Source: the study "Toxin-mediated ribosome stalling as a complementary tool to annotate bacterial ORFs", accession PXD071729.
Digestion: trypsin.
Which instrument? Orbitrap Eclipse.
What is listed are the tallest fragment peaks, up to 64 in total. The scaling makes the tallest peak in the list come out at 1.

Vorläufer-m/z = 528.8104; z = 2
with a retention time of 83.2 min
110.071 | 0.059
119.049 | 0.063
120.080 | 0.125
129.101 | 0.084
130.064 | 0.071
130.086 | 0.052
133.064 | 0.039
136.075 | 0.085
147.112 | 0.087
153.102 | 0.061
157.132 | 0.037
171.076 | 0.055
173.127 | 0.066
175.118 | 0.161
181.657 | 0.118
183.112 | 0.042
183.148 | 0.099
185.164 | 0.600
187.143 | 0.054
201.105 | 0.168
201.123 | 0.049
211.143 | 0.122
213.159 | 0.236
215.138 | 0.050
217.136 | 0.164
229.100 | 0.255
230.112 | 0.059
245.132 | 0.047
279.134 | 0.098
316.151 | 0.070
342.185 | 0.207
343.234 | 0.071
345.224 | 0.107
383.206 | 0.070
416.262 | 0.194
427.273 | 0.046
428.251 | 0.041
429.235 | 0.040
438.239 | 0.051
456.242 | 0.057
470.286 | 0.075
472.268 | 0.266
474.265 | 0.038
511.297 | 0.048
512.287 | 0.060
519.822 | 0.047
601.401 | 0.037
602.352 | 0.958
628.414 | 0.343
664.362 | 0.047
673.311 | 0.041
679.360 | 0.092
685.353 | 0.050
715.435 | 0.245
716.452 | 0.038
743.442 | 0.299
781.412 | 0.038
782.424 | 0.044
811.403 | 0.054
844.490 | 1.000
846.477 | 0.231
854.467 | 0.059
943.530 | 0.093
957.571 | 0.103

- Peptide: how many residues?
  Peptide length = 10 residues.

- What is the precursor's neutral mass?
  Applying (m/z − 1.00728) × 2 yields 1055.606 Da.

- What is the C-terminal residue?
  Lysine (K)

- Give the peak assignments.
  147.112 is y1, 602.352 is y6, 715.435 is y7, 846.477 is y8, 943.530 is y9, 472.268 is y9^2+, 211.143 is b2, 342.185 is b3, 129.101 is y1-H2O, 130.086 is y1-NH3, 183.148 is a2, 456.242 is internal PGTSL

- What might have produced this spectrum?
  LPMIPGTSLK
Chance of being right: 99%
Looks chimeric with: VLTDVLAVAR (2+, m/z 528.82): 175.118 is y1, 213.159 is b2, 345.224 is y3, 416.262 is y4, 429.235 is b4, 628.414 is y6, 743.442 is y7, 844.490 is y8, 957.571 is y9